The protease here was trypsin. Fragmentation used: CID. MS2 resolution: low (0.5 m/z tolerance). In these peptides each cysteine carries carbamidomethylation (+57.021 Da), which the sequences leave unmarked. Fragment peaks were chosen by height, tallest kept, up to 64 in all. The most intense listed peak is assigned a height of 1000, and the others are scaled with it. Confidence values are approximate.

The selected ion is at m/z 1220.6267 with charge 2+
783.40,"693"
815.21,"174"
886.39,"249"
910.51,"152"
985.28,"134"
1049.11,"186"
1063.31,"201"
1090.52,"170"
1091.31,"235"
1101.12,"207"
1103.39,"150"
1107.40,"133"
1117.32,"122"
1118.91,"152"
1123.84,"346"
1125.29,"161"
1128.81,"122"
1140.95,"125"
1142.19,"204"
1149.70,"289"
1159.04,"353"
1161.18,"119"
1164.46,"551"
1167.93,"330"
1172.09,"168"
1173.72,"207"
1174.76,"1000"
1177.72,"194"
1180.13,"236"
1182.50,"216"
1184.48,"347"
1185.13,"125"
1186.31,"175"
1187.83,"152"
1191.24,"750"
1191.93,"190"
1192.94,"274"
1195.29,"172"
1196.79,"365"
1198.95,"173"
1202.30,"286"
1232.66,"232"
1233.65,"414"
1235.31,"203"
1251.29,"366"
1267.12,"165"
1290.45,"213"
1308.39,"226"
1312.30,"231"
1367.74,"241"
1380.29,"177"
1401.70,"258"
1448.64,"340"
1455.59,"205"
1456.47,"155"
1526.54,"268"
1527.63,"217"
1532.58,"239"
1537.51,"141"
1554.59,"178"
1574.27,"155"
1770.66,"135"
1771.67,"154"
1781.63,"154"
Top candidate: ILSVEKEDAGTYTFQVQNNVGK - 90%
Precursor error: +4.4 ppm
Intensity explained: 10%
Cleavages seen: 4 of 21
Neutral mass: 2439.239 Da
Fragment annotation: y21^2+ = 1164.46, y8 or a8 = 886.39, y13 = 1455.59, b14 = 1554.59, y13 iso1 = 1456.47, y16 iso1 = 1771.67, y16 = 1770.66